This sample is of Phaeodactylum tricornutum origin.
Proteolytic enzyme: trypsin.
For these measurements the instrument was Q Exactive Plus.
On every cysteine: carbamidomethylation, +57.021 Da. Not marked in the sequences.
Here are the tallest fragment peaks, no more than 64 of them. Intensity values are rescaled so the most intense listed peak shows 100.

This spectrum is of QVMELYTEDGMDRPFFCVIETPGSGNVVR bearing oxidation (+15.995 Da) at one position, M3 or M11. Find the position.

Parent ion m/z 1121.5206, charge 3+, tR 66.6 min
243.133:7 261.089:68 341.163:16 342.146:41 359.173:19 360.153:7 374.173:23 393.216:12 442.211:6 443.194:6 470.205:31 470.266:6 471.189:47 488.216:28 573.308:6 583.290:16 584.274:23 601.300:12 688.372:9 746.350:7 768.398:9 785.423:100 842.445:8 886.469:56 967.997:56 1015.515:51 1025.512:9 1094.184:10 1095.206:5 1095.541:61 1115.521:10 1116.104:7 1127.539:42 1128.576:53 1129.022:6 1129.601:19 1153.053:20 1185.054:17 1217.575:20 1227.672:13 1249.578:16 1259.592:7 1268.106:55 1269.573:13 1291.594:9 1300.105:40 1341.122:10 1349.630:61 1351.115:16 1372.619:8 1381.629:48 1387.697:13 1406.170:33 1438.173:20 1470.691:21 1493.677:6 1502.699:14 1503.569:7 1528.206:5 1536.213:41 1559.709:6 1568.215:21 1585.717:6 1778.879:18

Site assignment: M11 (QVMELYTEDGM(+15.99)DRPFFCVIETPGSGNVVR). M11, not M3, is consistent with y20^2 at 1127.539, y23^2 at 1300.105 and y24^2 at 1381.629.

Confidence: very strong, 99%
Annotation: int(EL) = 243.133, int(ME) = 261.089, b3-18 = 341.163, b3-17 = 342.146, b3 = 359.173, int(MEL) = 374.173, y8^2 = 393.216, b4-18 = 470.205, y4-17 = 470.266, b4-17 = 471.189, b4 = 488.216, a5 = 573.308, b5-18 = 583.290, b5-17 = 584.274, b5 = 601.300, y7 = 688.372, b6-18 = 746.350, y8-17 = 768.398, y8 = 785.423, y9 = 886.469, y17^2 = 967.997, y10 = 1015.515, y18^2 = 1025.512, y20-64^2 = 1095.541, p-18^3 = 1115.521, y20^2 = 1127.539, y21-64^2 = 1153.053, y21^2 = 1185.054, y22-64^2 = 1217.575, y12 = 1227.672, y22^2 = 1249.578, y23-64^2 = 1268.106, y23-17^2 = 1291.594, y23^2 = 1300.105, y24-64^2 = 1349.630, y24-18^2 = 1372.619, y24^2 = 1381.629, y13 = 1387.697, y25-64^2 = 1406.170, y25^2 = 1438.173, y26-64^2 = 1470.691, y26-18^2 = 1493.677, y26^2 = 1502.699, y27-64^2 = 1536.213, y27-17^2 = 1559.709, y27^2 = 1568.215, b28-18^2 = 1585.717, y16 = 1778.879